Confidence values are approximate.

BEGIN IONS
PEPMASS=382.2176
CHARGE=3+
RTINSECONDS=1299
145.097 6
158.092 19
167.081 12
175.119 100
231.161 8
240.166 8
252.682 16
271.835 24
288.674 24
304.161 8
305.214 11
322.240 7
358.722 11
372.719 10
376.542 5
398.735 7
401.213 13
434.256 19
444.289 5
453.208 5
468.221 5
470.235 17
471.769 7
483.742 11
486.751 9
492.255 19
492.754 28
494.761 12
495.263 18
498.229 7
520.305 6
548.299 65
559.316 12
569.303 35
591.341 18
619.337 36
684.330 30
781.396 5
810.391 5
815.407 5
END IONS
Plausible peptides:
  (+304.21)-DRAPPER (prob. 95%)
PTMs: a TMTpro tag on the N-terminus | Precursor error: -1.0 ppm | Bonds covered: 4 of 6 | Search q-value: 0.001 | Protein: Nuclear RNA export factor 1 (NXF1, Q9UBU9) | Position in protein: 99-105 | Neutral mass: 1143.631 Da
Peak assignments: 175.119 is y1; 304.161 is y2; 401.213 is y3; 569.303 is y5; 288.674 is b2(2+); 372.719 is b4(2+); 158.092 is y1-NH3; 559.316 is b2-NH3; 376.542 is p-NH3(3+); 305.214 is cleaved tag

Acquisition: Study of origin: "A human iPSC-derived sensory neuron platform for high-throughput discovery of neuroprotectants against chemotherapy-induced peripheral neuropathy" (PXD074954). Sample: Homo sapiens. Sample details: run type: fraction series; extract: Fe-NTA phosphopeptide enrichment; fraction: 7. Digestion was done with trypsin. MS/MS on Orbitrap Ascend, fragmentation by HCD.